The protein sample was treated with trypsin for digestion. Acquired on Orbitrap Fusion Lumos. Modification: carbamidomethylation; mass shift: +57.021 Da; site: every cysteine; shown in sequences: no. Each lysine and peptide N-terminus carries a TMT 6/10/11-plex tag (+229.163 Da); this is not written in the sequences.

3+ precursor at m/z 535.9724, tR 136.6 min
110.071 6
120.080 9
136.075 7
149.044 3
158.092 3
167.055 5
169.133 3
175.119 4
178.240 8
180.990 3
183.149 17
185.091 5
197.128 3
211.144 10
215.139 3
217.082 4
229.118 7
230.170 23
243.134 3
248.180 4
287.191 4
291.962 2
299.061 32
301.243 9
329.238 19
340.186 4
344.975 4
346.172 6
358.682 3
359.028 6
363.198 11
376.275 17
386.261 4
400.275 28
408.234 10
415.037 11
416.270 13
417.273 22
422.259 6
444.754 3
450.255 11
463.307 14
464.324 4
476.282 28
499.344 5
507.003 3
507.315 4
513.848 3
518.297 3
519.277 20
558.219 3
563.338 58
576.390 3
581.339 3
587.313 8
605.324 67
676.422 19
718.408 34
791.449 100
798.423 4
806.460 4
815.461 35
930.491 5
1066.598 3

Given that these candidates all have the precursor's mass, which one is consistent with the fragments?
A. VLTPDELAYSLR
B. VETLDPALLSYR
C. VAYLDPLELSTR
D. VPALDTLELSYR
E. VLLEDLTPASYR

The answer is C. Tally of matched b and y ions: 2 for A, 2 for B, 13 for C, 2 for D and 2 for E.

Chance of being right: 99%
Peak identities: Imm-Y = 136.075; y1-NH3 = 158.092; y1 = 175.119; internal PL-CO = 183.149; internal PL = 211.144; internal LE-CO = 215.139; internal LD = 229.118; tag ion = 230.170; internal LE = 243.134; a1 = 301.243; b1 = 329.238; internal PLE = 340.186; y3-NH3 = 346.172; y3 = 363.198; b2 = 400.275; y7++ = 408.234; y4 = 476.282; b3 = 563.338; y5-H2O = 587.313; y5 = 605.324; b4 = 676.422; y6 = 718.408; b5 = 791.449; y7 = 815.461; y8 = 930.491